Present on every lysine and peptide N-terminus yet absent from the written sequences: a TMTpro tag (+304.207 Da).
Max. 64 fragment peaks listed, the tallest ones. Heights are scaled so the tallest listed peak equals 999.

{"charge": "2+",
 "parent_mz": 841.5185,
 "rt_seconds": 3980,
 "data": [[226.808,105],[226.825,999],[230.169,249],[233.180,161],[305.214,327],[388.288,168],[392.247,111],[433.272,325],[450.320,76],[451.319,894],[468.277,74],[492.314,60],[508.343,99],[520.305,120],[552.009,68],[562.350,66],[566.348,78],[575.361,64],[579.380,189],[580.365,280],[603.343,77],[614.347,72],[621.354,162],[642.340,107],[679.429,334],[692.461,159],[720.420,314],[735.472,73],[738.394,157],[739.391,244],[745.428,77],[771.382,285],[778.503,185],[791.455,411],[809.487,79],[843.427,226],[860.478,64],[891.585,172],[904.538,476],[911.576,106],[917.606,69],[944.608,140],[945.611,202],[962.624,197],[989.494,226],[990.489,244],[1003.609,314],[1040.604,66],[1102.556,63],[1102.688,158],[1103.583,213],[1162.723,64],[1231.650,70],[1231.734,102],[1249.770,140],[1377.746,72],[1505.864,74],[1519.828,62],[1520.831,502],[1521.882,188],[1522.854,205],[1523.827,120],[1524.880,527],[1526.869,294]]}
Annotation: 451.319: y_1 | 580.365: y_2 | 679.429: y_3 | 778.503: y_4 | 891.585: y_5 | 962.624: y_6 | 1162.723: y_8 | 1249.770: y_9 | 433.272: b_1 | 520.305: b_2 | 621.354: b_3 | 720.420: b_4 | 791.455: b_5 | 904.538: b_6 | 1003.609: b_7 | 1102.688: b_8 | 1231.734: b_9 | 562.350: y_2-H2O | 944.608: y_6-H2O | 603.343: b_3-H2O | 492.314: a_2 | 305.214: tag ion
Proposed sequence: QSTVALVVEK
Confidence in the match: 99%
Close rivals: n/a
Modifications: only the fixed ones
Chemical formula: C63[13C]14H134N14[15N]4O22
Monoisotopic mass: 1681.0271 Da
Backbone bonds with an ion: 9 of 9
From protein: ATP synthase subunit alpha (atpA, Q6MGM5)
Position in protein: 204-213
Species: Bdellovibrio bacteriovorus
Neutral mass: 1681.022 Da
Stretches of unproven order: none

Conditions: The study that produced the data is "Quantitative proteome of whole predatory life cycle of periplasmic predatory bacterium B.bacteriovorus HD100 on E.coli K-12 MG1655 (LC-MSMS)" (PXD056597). organism=Bdellovibrio bacteriovorus HD100. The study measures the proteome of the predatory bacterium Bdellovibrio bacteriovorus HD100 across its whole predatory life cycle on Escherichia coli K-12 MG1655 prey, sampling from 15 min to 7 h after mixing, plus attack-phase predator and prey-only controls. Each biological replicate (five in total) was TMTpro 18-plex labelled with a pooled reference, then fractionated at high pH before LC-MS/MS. Experimental condition: strain: HD100 and K-12 MG1655; material: cell pellet; genotype: wild type; medium: Ca/HEPES buffer. The proteins were cleaved with trypsin. The spectra were recorded on Orbitrap Fusion Lumos.